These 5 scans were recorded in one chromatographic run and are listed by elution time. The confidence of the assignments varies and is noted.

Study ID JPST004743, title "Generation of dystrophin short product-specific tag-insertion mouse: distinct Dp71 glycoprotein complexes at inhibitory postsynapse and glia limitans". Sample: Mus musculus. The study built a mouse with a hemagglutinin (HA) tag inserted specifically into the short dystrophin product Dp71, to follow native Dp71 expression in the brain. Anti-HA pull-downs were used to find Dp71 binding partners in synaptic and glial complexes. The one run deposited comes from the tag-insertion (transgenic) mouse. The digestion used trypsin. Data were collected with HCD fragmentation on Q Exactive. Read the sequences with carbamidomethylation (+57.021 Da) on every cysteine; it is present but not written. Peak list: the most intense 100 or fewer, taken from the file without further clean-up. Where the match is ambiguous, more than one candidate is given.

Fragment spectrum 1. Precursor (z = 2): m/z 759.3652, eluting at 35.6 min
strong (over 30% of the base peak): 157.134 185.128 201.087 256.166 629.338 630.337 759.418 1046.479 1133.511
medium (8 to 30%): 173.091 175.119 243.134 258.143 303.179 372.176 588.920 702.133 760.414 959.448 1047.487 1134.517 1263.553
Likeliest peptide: LAAESSS(fo)SQPTQQR
Reliability: 0.45
Competing matches: LAAESSSS(fo)QPTQQR, 0.45
The fragments leave the site open.
Fragment assignments (first sequence):
175.119	y1
303.179	y2
629.338	y5
959.448	y8
1046.479	y9
1133.511	y10
185.128	b2
256.166	b3
157.134	a2
173.091	int(AE-CO)
201.087	int(AE)
630.337	y5 13C
1047.487	y9 13C
1134.517	y10 13C

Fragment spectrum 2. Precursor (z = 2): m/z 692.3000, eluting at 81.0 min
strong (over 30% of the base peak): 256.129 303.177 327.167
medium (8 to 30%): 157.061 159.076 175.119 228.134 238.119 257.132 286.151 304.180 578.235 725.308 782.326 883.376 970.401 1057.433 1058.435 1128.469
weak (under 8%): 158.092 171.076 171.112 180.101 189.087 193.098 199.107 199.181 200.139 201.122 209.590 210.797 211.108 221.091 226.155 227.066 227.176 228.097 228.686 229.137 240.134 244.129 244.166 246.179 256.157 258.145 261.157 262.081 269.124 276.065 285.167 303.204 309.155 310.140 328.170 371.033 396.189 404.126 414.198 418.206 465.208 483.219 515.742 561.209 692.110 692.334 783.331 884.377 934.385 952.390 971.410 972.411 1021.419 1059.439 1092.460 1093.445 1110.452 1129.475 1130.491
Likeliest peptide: (fo)-QVASSTGFCDQR
Reliability: 0.90
Calculated mass: 1382.5885 Da
Error: -2.2 ppm
Share of listed intensity explained: 89%
Fragment assignments:
175.119	y1
303.177	y2
418.206	y3
578.235	y4
725.308	y5
782.326	y6
883.376	y7
970.401	y8
1057.433	y9
1128.469	y10
157.061	b1
256.129	b2
327.167	b3
414.198	b4
158.092	y1-NH3
285.167	y2-H2O
286.151	y2-NH3
561.209	y4-NH3
952.390	y8-H2O
1110.452	y10-H2O
238.119	b2-H2O
309.155	b3-H2O
310.140	b3-NH3
396.189	b4-H2O
483.219	b5-H2O
228.134	a2
159.076	int(AS)
171.076	int(ST-H2O)
171.112	int(VA)
189.087	int(ST)
240.134	int(VAS-H2O)
258.145	int(VAS)
276.065	int(CD)
404.126	int(CDQ)
229.137	a2 13C
257.132	b2 13C
304.180	y2 13C
328.170	b3 13C
783.331	y6 13C
884.377	y7 13C
971.410	y8 13C
972.411	y8 13C2
1058.435	y9 13C
1059.439	y9 13C2
1129.475	y10 13C

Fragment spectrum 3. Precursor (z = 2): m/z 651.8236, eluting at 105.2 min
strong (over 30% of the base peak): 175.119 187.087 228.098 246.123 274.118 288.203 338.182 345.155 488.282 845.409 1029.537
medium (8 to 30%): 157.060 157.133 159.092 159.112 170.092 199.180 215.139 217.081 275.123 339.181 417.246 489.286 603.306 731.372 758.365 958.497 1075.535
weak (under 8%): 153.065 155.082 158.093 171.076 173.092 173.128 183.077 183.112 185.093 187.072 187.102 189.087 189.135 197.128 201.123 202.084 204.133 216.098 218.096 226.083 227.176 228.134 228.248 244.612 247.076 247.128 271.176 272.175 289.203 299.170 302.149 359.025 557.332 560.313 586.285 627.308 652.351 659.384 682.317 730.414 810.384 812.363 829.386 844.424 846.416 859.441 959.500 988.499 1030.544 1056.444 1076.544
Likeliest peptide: SWALNQN(deam)AELR
Reliability: 0.99
Calculated mass: 1301.6364 Da
Error: -2.9 ppm
Share of listed intensity explained: 58%
Fragment assignments:
175.119	y1
288.203	y2
417.246	y3
488.282	y4
603.306	y5
731.372	y6
845.409	y7
958.497	y8
1029.537	y9
274.118	b2
345.155	b3
158.093	y1-NH3
271.176	y2-NH3
586.285	y5-NH3
246.123	a2
187.072	int(N(deam)A)
228.134	int(LN)
299.170	int(ALN)
159.092	imm W
247.128	a2 13C
275.123	b2 13C
489.286	y4 13C
846.416	y7 13C
959.500	y8 13C
1030.544	y9 13C

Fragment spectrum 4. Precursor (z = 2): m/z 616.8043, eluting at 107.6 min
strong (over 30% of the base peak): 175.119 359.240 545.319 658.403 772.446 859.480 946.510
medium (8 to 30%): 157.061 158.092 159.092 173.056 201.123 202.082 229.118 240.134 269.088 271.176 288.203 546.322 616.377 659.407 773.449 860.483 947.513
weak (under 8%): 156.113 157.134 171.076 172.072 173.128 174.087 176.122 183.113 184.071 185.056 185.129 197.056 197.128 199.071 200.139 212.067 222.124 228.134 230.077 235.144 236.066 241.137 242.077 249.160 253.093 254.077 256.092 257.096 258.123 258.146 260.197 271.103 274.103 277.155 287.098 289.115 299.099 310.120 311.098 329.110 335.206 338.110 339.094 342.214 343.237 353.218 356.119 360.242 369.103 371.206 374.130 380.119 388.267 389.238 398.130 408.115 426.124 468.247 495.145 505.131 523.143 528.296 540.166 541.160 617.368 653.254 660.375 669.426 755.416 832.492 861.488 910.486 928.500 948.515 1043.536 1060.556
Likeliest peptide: GN(deam)NSSNIWALR
Reliability: 0.98
Calculated mass: 1231.5945 Da
Error: -0.4 ppm
Share of listed intensity explained: 69%
Fragment assignments:
175.119	y1
288.203	y2
359.240	y3
545.319	y4
658.403	y5
772.446	y6
859.480	y7
946.510	y8
1060.556	y9
173.056	b2
287.098	b3
374.130	b4
158.092	y1-NH3
271.176	y2-NH3
342.214	y3-NH3
528.296	y4-NH3
755.416	y6-NH3
928.500	y8-H2O
1043.536	y9-NH3
269.088	b3-H2O
356.119	b4-H2O
157.134	int(AL-CO)
174.087	int(NS-CO)
184.071	int(NS-H2O)
185.129	int(AL)
200.139	int(NI-CO)
202.082	int(NS)
228.134	int(NI)
230.077	int(N(deam)N)
258.123	int(WA)
271.103	int(NSS-H2O)
289.115	int(NSS)
371.206	int(IWA)
159.092	imm W
176.122	y1 13C
360.242	y3 13C
546.322	y4 13C
659.407	y5 13C
773.449	y6 13C
860.483	y7 13C
861.488	y7 13C2
947.513	y8 13C
948.515	y8 13C2

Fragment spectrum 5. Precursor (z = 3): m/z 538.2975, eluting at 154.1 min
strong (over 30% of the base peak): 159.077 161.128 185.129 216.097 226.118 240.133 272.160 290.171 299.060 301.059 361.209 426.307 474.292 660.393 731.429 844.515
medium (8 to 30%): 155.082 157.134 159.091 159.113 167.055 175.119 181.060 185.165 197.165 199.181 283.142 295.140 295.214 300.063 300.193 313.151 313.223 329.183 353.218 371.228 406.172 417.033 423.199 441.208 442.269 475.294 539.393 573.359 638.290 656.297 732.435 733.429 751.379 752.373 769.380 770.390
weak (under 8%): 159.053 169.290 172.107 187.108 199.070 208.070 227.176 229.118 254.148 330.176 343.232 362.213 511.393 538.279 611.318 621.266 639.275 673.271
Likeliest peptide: SAGPQSQLLASVIAE(me)K
Reliability: 0.80
Competing matches: SAGPQSQLLASVIAEK(me), 0.10
The fragments leave the site open.
Fragment assignments (first sequence):
290.171	y2
361.209	y3
474.292	y4
573.359	y5
660.393	y6
731.429	y7
844.515	y8
159.077	b2
216.097	b3
313.151	b4
441.208	b5
656.297	b7
769.380	b8
272.160	y2-H2O
295.140	b4-H2O
423.199	b5-H2O
638.290	b7-H2O
639.275	b7-NH3
751.379	b8-H2O
155.082	int(GP)
157.134	int(LA-CO)
159.113	int(SV-CO)
185.129	int(LA)
187.108	int(SV)
199.181	int(LL-CO)
226.118	int(PQ)
227.176	int(LL)
283.142	int(GPQ)
300.193	int(SVI)
329.183	int(SQL)
371.228	int(LASV)
442.269	int(SQLL)
362.213	y3 13C
475.294	y4 13C
732.435	y7 13C
770.390	b8 13C